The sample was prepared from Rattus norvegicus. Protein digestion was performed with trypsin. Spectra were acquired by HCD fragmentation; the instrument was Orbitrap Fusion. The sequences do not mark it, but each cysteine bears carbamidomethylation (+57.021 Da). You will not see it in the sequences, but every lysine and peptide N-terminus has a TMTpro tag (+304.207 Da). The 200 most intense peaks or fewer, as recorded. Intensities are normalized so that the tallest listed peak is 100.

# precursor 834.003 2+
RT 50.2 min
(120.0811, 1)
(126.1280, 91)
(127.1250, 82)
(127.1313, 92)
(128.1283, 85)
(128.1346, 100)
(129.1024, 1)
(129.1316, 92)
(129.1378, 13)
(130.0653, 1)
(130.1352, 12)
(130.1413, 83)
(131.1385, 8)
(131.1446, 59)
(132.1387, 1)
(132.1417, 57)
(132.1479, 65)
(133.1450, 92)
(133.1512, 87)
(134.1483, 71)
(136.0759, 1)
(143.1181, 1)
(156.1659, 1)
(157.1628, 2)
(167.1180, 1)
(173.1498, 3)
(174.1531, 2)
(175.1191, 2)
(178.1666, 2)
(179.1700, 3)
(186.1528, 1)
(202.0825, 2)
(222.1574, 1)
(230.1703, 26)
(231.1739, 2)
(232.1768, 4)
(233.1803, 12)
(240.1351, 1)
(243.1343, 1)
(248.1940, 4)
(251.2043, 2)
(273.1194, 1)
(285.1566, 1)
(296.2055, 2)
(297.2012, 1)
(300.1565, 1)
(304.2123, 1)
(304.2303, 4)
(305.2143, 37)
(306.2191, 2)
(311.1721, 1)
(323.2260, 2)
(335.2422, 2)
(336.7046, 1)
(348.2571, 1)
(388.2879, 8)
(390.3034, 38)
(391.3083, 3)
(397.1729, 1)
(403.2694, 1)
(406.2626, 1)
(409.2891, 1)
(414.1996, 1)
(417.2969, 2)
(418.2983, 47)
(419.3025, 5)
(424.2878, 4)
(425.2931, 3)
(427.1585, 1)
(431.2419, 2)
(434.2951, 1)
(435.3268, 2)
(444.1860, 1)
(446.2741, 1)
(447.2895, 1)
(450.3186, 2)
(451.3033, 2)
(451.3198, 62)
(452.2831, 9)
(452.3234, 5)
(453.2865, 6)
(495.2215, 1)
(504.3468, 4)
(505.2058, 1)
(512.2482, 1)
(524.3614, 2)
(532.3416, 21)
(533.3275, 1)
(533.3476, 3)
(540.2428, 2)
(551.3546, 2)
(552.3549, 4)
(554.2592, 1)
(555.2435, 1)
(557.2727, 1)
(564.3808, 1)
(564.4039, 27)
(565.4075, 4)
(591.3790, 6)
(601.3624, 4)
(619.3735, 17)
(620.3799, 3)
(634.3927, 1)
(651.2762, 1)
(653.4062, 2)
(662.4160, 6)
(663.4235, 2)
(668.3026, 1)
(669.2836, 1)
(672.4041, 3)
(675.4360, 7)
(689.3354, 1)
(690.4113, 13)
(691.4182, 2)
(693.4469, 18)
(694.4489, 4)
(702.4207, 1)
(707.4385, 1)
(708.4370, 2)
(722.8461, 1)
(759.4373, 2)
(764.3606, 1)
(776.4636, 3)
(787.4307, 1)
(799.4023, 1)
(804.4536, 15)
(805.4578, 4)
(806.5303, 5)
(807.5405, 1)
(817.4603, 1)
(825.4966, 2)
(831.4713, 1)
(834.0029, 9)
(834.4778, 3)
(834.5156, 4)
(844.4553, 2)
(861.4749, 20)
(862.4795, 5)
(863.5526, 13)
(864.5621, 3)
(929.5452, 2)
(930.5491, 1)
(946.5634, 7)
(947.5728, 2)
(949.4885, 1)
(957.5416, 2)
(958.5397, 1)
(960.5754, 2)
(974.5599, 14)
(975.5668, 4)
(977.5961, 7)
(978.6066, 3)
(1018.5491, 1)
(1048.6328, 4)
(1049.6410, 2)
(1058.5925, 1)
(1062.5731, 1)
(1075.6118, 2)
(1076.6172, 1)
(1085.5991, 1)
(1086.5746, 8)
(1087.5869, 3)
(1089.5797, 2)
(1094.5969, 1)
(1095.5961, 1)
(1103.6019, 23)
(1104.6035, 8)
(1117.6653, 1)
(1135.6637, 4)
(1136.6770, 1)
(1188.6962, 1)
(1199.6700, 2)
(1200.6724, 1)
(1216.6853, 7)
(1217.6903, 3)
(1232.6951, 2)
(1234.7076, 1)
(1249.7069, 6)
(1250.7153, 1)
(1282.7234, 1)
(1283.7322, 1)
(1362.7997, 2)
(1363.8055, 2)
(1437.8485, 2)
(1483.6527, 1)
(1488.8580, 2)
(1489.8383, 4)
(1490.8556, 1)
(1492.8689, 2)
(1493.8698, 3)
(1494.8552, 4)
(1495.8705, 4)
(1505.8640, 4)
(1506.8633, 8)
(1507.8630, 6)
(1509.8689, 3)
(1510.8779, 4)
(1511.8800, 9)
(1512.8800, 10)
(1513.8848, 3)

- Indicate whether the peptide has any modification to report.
  Negative.

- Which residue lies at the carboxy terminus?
  K, lysine.

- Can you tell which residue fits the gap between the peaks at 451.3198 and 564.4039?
  The observed gap, 113.0841, agrees with the residue mass of leucine or isoleucine (L/I), 113.0841.

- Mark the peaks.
  451.3198 → y1 +K
564.4039 → y2 +I
693.4469 → y3 +E
806.5303 → y4 +L
863.5526 → y5 +G
977.5961 → y6 +N
1048.6328 → y7 +A
1135.6637 → y8 +S
1249.7069 → y9 +N
418.2983 → b1 +I
532.3416 → b2 +N
619.3735 → b3 +S
690.4113 → b4 +A
804.4536 → b5 +N
861.4749 → b6 +G
974.5599 → b7 +L
1103.6019 → b8 +E
1216.6853 → b9 +I
434.2951 → y1-NH3
675.4360 → y3-H2O
960.5754 → y6-NH3
601.3624 → b3-H2O
672.4041 → b4-H2O
787.4307 → b5-NH3
844.4553 → b6-NH3
957.5416 → b7-NH3
1085.5991 → b8-H2O
1086.5746 → b8-NH3
1199.6700 → b9-NH3
390.3034 → a1
504.3468 → a2
591.3790 → a3
662.4160 → a4
776.4636 → a5
946.5634 → a7
1075.6118 → a8
1188.6962 → a9
825.4966 → parent-NH3++
834.0029 → parent++
202.0825 → NS internal
243.1343 → LE internal
273.1194 → NSA internal
285.1566 → NGL internal
300.1565 → GLE internal
414.1996 → NGLE internal
305.2143 → intact tag
126.1280 → tag reporter
127.1250 → tag reporter
127.1313 → tag reporter
128.1283 → tag reporter
128.1346 → tag reporter
129.1316 → tag reporter
129.1378 → tag reporter
130.1352 → tag reporter
130.1413 → tag reporter
131.1385 → tag reporter
131.1446 → tag reporter
132.1387 → tag reporter
132.1417 → tag reporter
132.1479 → tag reporter
133.1450 → tag reporter
133.1512 → tag reporter
134.1483 → tag reporter
306.2191 → intact tag M+1
391.3083 → a1 M+1
419.3025 → b1 M+1
452.3234 → y1 M+1
533.3476 → b2 M+1
565.4075 → y2 M+1
620.3799 → b3 M+1
663.4235 → a4 M+1
691.4182 → b4 M+1
694.4489 → y3 M+1
805.4578 → b5 M+1
807.5405 → y4 M+1
862.4795 → b6 M+1
864.5621 → y5 M+1
947.5728 → a7 M+1
958.5397 → b7-NH3 M+1
975.5668 → b7 M+1
978.6066 → y6 M+1
1049.6410 → y7 M+1
1076.6172 → a8 M+1
1087.5869 → b8-NH3 M+1
1104.6035 → b8 M+1
1136.6770 → y8 M+1
1200.6724 → b9-NH3 M+1
1217.6903 → b9 M+1
1250.7153 → y9 M+1

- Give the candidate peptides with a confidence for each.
  INSANGLEIK (high, 99%)

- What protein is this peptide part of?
  Limbic system-associated membrane protein (Lsamp, Q62813), residues 258 to 267.

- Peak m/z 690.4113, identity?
  The ion at m/z 690.4113 is b4, corresponding to the first 4 residues (INSA), charge 1+.